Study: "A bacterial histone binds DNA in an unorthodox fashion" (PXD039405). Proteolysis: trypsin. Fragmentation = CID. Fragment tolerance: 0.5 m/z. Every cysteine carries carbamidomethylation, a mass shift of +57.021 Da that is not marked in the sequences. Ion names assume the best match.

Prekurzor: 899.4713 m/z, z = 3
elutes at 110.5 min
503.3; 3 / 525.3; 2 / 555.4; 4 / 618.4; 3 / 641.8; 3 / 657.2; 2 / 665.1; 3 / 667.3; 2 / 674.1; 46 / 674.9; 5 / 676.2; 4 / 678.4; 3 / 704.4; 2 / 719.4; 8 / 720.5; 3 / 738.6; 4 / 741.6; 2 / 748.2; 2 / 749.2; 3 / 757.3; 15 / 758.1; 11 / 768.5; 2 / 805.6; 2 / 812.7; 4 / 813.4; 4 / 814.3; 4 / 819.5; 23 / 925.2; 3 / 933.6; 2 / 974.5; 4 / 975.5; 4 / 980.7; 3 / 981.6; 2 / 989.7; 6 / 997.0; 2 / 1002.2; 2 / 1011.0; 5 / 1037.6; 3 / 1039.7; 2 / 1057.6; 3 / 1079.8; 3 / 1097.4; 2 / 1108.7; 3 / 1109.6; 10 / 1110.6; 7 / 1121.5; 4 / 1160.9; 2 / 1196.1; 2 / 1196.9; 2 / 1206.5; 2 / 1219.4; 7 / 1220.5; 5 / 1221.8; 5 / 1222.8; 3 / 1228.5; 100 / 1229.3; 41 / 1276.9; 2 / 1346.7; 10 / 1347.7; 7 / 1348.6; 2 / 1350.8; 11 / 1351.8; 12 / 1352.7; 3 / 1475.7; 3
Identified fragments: 503.3 y4, 618.4 y5 +D, 719.4 y6 +T, 974.5 y9 +AAL, 1121.5 y10 +M(ox), 1346.7 y12 +PQ, 674.1 y12++, 1475.7 y13 +E, 738.6 y13++, 1079.8 y19++, 1228.5 y22++ +PTV, 819.5 y22+++, 1037.6 b9, 1108.7 b10 +A, 1221.8 b11 +L, 1350.8 b12 +E, 989.7 b18++, 720.5 y6 isotope, 1222.8 b11 isotope, 1347.7 y12 isotope
Shortlist:
  IQPTVDRINALEPQM(ox)AALTDDQLK 99%
Mods: oxidation on M15
Error: +2.6 ppm
Explained intensity: 55%
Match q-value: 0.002
From protein: Protein translocase subunit SecA (secA, Q6MR29)
Position in protein: 21-44